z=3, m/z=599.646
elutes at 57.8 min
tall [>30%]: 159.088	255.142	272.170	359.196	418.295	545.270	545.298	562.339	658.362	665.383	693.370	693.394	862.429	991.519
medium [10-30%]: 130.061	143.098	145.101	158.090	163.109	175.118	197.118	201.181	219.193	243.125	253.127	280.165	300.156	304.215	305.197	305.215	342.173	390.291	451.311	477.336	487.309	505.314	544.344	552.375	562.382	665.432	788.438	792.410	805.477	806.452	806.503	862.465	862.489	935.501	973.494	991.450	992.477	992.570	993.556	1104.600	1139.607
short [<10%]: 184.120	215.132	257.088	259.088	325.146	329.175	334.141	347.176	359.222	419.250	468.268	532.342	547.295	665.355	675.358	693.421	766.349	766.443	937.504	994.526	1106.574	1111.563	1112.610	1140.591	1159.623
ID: (itraq8)-LSGMLEGFIWSPR, probability 0.99
Modifications: an iTRAQ 8-plex tag on the N-terminus; Formula: C76[13C]7H129N20[15N]O21S; Backbone bonds with an ion: 12 of 12; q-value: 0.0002; Measured neutral mass: 1795.916 Da; Order taken from the database: none
Assigned peaks: y1-NH3 = 158.090, Imm-W = 159.088, y1 = 175.118, y2-NH3 = 255.142, y2 = 272.170, internal LEG = 300.156, whole tag = 305.215, internal EGF = 334.141, y3-NH3 = 342.173, y3 = 359.196, a1 = 390.291, b1 = 418.295, a2 = 477.336, b2-H2O = 487.309, b2 = 505.314, b3-H2O = 544.344, y4 = 545.270, b3 = 562.339, y5 = 658.362, a4 = 665.383, b4-H2O = 675.358, b4 = 693.394, b5-H2O = 788.438, b5 = 806.452, y7 = 862.465, b6 = 935.501, y8-H2O = 973.494, y8 = 991.519, b7 = 992.570, b7 iso1 = 993.556, y9 = 1104.600, b8 = 1139.607

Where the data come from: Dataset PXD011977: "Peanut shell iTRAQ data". Source species: Arachis hypogaea. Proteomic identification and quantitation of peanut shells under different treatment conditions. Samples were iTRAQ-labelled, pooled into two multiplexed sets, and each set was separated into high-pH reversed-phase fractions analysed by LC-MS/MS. Sample details: run type: fraction series; material: shell; extract: high-pH reversed-phase peptide fraction; itraq channels: mixed treatment conditions. Cleaved with trypsin. Tandem mass spectra were obtained on TripleTOF 5600.